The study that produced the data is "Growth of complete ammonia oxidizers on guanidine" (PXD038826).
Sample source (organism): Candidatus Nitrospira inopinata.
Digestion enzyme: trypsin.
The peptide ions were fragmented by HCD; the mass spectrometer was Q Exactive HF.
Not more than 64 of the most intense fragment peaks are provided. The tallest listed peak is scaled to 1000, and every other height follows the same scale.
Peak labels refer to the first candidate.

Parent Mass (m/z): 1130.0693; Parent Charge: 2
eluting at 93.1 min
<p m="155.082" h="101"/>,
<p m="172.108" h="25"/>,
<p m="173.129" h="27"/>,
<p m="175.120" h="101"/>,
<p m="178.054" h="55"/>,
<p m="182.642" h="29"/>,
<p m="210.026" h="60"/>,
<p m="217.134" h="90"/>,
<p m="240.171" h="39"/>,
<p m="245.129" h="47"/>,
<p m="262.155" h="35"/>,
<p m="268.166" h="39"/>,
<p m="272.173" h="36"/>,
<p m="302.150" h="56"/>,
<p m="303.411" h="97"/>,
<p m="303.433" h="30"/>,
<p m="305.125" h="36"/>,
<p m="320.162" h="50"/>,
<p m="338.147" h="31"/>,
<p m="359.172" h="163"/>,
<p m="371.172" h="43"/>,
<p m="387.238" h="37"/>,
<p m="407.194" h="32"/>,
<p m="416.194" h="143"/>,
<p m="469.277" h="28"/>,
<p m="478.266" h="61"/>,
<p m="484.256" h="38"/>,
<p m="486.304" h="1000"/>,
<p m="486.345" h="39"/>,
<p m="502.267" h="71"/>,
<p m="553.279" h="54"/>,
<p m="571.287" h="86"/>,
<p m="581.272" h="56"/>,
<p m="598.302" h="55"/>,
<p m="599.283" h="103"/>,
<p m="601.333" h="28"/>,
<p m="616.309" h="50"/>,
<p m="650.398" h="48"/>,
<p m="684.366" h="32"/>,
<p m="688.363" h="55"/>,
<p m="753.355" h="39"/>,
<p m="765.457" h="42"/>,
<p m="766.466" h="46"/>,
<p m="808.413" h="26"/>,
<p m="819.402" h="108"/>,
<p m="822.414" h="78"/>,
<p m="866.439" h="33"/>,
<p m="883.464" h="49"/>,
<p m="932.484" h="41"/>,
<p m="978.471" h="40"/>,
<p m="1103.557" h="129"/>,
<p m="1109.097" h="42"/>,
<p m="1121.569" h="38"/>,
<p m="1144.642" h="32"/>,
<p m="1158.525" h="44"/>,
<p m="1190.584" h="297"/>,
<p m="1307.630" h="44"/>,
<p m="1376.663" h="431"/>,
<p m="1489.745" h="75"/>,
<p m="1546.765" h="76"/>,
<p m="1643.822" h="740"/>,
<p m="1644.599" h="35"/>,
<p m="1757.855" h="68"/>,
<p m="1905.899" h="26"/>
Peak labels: 155.082 [int(GP)]; 173.129 [a2]; 175.120 [y1]; 217.134 [int(PF-CO)]; 245.129 [int(PF)]; 268.166 [int(LGP)]; 302.150 [int(GPF)]; 359.172 [int(PFN)]; 416.194 [int(GPFN)]; 469.277 [y4-NH3]; 484.256 [b5-H2O]; 486.304 [y4]; 502.267 [b5]; 598.302 [b6-H2O]; 599.283 [b6-NH3]; 601.333 [y5]; 616.309 [b6]; 688.363 [y6]; 753.355 [b8-NH3]; 819.402 [y7]; 822.414 [y15++]; 866.439 [b9-NH3]; 883.464 [b9]; 932.484 [y8]; 1103.557 [y10]; 1190.584 [y11]; 1376.663 [y12]; 1489.745 [y13]; 1546.765 [y14]; 1643.822 [y15]; 1757.855 [y16]
Leading candidate: SLGPFNPGIWSGNIMSDPTLR [99%]
PTMs: none
Monoisotopic mass: 2258.1154 Da
Precursor error: +3.8 ppm
Bond coverage: 13 of 20
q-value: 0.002
Source protein: Putative Nitrite oxidoreductase, mebrane subunit (NITINOP_3303, A0A0S4KV42)
Position in protein: 199-219
Precursor neutral mass: 2258.124 Da